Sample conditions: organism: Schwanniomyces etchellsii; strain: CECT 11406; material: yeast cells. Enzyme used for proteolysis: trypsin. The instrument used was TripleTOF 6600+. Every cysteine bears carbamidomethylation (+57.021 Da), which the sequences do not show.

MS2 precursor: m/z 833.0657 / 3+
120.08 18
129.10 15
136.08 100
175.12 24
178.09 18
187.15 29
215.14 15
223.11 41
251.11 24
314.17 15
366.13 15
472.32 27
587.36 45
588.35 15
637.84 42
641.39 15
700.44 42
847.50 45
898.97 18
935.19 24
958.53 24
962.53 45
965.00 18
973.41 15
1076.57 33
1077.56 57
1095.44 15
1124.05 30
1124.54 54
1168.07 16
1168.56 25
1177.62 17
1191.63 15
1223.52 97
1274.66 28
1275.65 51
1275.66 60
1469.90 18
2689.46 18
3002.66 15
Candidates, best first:
- YSDGFMIHSGQPTNDFIDIAIR (0.99)
Modifications: none
Theoretical neutral mass: 2496.1744 Da
Precursor error: +0.4 ppm
Bonds covered: 13 of 21
Neutral mass: 2496.175 Da
Residues the ladder does not order: Y1-S2, G4-M6, I7-G10, I19-I21
What each peak is: imm. Y 136.08; b(11) 1223.52; y(5) 587.36; y(8) 962.53; y(7) 847.50; y(11)²⁺ 637.84; y(6) 700.44; a(2) 223.11; y(9) 1076.57; y(20)²⁺ 1124.05; y(11) 1274.66; y(4) 472.32; y(1) 175.12; b(2) 251.11; imm. F 120.08; y(16)²⁺ 898.97; y(10) 1177.62; b(3) 366.13; b(10) 1095.44